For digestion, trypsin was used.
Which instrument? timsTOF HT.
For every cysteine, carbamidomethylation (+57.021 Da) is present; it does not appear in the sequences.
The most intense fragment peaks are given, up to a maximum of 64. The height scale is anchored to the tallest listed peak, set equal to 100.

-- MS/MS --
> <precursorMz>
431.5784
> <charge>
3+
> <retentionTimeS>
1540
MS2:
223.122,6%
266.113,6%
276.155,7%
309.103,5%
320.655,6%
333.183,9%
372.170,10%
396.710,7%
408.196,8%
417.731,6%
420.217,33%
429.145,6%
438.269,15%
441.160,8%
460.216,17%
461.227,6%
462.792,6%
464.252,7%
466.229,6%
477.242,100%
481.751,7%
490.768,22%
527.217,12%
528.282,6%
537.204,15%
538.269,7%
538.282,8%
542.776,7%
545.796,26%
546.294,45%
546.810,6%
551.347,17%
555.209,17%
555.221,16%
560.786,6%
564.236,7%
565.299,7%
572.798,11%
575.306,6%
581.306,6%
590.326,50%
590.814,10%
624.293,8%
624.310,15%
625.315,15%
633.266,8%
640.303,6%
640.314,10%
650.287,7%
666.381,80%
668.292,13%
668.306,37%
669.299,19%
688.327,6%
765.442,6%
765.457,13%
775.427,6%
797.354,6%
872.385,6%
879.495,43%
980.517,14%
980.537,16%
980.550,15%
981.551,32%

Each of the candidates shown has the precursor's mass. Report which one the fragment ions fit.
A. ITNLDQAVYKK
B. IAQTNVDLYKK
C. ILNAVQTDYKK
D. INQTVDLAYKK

Answer: B
b and y ions matched: 2 for A, 9 for B, 2 for C and 2 for D.

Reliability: 0.99
Fragment assignments:
438.269  y3
551.347  y4
666.381  y5
765.457  y6
879.495  y7
980.537  y8
490.768  y8++
590.326  y10++
528.282  b5
545.796  y9-H2O++
546.294  y9-NH3++
581.306  y10-H2O++
565.299  b10-NH3++